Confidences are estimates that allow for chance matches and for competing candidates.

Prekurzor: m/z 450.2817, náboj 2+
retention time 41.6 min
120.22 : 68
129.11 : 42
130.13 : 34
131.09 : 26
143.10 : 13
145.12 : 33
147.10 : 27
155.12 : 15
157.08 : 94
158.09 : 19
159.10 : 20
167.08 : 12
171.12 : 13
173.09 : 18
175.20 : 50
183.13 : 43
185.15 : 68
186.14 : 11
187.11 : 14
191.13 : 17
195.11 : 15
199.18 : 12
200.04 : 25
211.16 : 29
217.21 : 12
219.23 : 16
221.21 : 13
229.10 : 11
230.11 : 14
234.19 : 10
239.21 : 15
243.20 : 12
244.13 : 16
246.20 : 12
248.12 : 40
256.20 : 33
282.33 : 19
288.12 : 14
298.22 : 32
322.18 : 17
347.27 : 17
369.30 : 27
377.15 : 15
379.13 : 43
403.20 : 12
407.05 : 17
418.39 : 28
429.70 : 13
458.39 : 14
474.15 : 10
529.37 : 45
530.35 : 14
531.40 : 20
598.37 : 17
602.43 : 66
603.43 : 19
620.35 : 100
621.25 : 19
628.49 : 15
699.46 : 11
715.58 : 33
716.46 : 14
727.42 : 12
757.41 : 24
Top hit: SPLALAVTK
Assignment confidence: 99%
Competing matches: none in contention
PTMs: none
Mass error: +0.1 ppm
Matched intensity: 35%
Backbone bonds with an ion: 8 of 8
Matched peaks: 129.11 [y1-18]; 147.10 [y1]; 157.08 [a2]; 167.08 [b2-18]; 185.15 [b2]; 248.12 [y2]; 298.22 [b3]; 347.27 [y3]; 369.30 [b4]; 407.05 [y8^2+]; 418.39 [y4]; 531.40 [y5]; 602.43 [y6]; 603.43 [y6 isotope]; 715.58 [y7]; 716.46 [y7 isotope]

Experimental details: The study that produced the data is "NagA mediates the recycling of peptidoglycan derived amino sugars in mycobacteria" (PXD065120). This one is from Mycolicibacterium smegmatis. For digestion, trypsin was used. Spectra from Orbitrap Fusion. Expect fragment mass errors of up to 0.5 m/z.